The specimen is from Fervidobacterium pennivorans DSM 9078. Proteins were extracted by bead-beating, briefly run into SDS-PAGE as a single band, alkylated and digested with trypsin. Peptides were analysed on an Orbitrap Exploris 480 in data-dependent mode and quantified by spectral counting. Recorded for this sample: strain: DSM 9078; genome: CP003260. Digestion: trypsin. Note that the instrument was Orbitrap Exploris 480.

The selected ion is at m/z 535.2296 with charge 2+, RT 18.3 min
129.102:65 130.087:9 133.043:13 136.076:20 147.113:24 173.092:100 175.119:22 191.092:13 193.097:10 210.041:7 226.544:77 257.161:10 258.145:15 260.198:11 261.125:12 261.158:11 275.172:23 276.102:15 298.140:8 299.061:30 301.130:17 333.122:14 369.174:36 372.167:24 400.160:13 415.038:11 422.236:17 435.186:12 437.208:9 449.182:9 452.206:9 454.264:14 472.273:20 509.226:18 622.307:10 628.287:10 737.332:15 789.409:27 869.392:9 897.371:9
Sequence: HYAHIDC[Carbamidomethyl]PG 99%
Monoisotopic mass: 1068.4447 Da
Error: -0.1 ppm
Intensity explained: 36%
Source protein: Elongation factor Tu (tuf, H9UD99)
Location: 76-84
Cleavage: one end was not made by the enzyme
Order taken from the database: H1-Y2, P8-G9
Peak labels: 133.043: Imm-C(cam), 136.076: Imm-Y, 173.092: y2+, 301.130: b2+, 333.122: y3+, 369.174: b6++, 372.167: b3+, 449.182: b7++, 509.226: b4+, 622.307: b5+, 737.332: b6+, 897.371: b7+